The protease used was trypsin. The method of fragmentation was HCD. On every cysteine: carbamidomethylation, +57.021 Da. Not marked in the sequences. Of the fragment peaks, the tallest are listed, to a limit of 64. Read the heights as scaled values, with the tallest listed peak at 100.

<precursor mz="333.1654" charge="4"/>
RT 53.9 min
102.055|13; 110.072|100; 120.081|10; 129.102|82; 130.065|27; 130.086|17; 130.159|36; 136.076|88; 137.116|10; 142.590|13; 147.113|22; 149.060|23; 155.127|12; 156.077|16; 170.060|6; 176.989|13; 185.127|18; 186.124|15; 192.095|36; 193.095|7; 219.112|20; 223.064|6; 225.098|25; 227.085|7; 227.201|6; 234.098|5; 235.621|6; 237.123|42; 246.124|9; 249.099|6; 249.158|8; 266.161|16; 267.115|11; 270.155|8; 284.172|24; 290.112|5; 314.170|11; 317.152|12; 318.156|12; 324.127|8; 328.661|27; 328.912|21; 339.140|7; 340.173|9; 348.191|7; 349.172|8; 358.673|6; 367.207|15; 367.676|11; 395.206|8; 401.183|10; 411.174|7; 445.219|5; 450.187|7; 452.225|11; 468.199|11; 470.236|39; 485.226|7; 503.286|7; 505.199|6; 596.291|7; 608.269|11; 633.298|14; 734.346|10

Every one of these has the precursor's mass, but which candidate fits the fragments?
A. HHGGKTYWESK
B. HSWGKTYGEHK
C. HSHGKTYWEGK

B, HSWGKTYGEHK. Matched b and y ion counts: 1 for A, 14 for B and 2 for C.

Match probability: 0.99
Fragment annotation:
* 147.113 = y1 +K
* 284.172 = y2 +H
* 142.590 = y2^2+
* 470.236 = y4 +GE
* 235.621 = y4^2+
* 633.298 = y5 +Y
* 317.152 = y5^2+
* 734.346 = y6 +T
* 367.676 = y6^2+
* 225.098 = b2 +HS
* 411.174 = b3 +W
* 468.199 = b4 +G
* 596.291 = b5 +K
* 349.172 = b6^2+ +T
* 129.102 = y1-H2O
* 130.086 = y1-NH3
* 266.161 = y2-H2O
* 395.206 = y3-H2O
* 452.225 = y4-H2O
* 358.673 = y6-H2O^2+
* 450.187 = b4-H2O
* 340.173 = b6-H2O^2+
* 328.661 = precursor-H2O^4+
* 328.912 = precursor-NH3^4+
* 186.124 = internal GK
* 102.055 = immonium E
* 110.072 = immonium H
* 136.076 = immonium Y